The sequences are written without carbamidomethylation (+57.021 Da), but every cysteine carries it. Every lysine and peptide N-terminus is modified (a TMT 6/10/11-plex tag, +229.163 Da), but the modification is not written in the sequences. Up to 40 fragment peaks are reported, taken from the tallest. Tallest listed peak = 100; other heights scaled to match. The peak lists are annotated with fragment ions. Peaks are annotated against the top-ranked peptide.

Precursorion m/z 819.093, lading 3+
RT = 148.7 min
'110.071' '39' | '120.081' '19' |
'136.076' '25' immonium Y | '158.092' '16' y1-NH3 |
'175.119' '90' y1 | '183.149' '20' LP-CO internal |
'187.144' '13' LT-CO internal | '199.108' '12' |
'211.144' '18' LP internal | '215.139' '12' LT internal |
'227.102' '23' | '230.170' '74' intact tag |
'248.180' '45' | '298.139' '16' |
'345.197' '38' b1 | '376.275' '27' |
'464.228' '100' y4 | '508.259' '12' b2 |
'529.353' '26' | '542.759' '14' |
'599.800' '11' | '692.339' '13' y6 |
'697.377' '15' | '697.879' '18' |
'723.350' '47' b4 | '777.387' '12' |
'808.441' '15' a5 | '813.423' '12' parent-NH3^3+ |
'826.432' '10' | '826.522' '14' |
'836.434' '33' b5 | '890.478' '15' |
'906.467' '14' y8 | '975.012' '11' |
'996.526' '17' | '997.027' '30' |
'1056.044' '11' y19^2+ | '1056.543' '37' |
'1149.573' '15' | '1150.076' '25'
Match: DYTNLPEAAPLLTILDMSAR plus a sodium ion in place of a proton (+21.982 Da), site not determined
How sure: tentative
Runners-up: nothing close
Observed mass: 2454.257 Da

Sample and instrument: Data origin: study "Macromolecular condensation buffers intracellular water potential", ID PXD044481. This sample is of Mus musculus origin. Sample conditions: material: primary lung fibroblasts; tmt channels: control, hypoosmotic, hyperosmotic, low temperature, high temperature (duplicates) mixed in one run. Proteins were cut into peptides with trypsin. The mass spectrometer used was Q Exactive, with HCD as the fragmentation method.